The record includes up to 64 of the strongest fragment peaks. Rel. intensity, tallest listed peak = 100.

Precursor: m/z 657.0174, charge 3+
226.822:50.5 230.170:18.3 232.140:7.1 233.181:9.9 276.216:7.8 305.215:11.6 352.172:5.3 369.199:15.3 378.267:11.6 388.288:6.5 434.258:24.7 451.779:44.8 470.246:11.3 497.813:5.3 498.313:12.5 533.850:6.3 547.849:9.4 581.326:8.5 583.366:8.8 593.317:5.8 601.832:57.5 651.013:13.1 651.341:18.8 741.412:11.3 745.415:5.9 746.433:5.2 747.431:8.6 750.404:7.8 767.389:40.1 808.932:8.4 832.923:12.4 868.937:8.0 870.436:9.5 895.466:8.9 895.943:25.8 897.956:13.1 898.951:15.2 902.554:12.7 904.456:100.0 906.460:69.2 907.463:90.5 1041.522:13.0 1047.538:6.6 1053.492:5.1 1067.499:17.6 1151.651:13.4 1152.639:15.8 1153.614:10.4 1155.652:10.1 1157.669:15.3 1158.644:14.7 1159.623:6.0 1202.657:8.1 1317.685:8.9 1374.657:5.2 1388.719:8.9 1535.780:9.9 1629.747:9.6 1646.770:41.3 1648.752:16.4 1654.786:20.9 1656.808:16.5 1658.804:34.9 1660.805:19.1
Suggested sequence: [TMTpro]-EFADNADK[TMTpro]THGR
Confidence: 99%
Elemental formula: C72[13C]14H135N21[15N]4O27
Theoretical neutral mass: 1968.0310 Da
Bonds covered: 8 of 11
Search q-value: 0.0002
Precursor neutral mass: 1968.030 Da
Residues the ladder does not order: N5-D7, G11-R12
Fragment matches:
601.832  y8^2+
451.779  y5^2+
767.389  b4
434.258  b1
651.341  parent-NH3^3+
1067.499  b7
369.199  y3
651.013  parent-H2O^3+
902.554  y5
305.215  intact tag
470.246  y4
1535.780  y11
1388.719  y10
1317.685  y9
581.326  b2
1202.657  y8
750.404  b8^2+
232.140  y2
593.317  y8-NH3^2+
352.172  y3-NH3

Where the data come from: The peptides come from proteins digested with trypsin. Acquisition instrument: Orbitrap Fusion Lumos.